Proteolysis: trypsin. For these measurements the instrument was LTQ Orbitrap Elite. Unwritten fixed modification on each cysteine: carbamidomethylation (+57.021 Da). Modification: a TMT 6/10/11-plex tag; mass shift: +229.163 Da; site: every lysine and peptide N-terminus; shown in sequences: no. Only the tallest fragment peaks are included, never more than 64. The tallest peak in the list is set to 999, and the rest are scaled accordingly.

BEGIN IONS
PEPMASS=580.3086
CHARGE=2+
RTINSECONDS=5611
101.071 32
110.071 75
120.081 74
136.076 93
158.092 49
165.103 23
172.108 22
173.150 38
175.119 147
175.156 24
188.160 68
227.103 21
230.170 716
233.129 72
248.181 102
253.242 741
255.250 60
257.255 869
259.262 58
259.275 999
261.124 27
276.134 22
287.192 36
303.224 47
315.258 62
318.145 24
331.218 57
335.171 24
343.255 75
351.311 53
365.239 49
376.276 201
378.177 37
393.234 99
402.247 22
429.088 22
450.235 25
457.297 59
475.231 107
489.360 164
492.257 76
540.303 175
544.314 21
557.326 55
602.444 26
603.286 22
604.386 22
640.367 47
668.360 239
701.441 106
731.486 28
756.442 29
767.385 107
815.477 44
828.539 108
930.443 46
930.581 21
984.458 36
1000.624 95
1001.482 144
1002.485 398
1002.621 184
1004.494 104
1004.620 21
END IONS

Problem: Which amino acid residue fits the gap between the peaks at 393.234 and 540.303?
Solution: Gap of 147.069 observed, consistent with residue mass 147.068 for phenylalanine (F).

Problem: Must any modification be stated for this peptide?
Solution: No, none to report.

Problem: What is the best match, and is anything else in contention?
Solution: YFQPYGR
Estimated confidence: strong
Alternative assignments: none in contention

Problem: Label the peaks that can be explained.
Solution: 101.071 -> immonium Q, 120.081 -> immonium F, 136.076 -> immonium Y, 158.092 -> y1-NH3, 175.119 -> y1, 230.170 -> intact tag, 365.239 -> a1, 378.177 -> y3-NH3, 393.234 -> b1, 475.231 -> y4-NH3, 492.257 -> y4, 540.303 -> b2, 603.286 -> y5-NH3, 640.367 -> a3, 668.360 -> b3, 767.385 -> y6

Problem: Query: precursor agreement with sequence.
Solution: Error in ppm: +0.1 (calculated m/z 580.3085).

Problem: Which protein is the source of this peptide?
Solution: Uncharacterized protein (MGAL_10B067178, A0A8B6BNE8), residues 439 to 445.

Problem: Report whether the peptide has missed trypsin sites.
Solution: No missed cleavages.

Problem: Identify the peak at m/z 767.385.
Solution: m/z 767.385 is assigned as y6, that is, the last 6 residues (FQPYGR), charge 1+.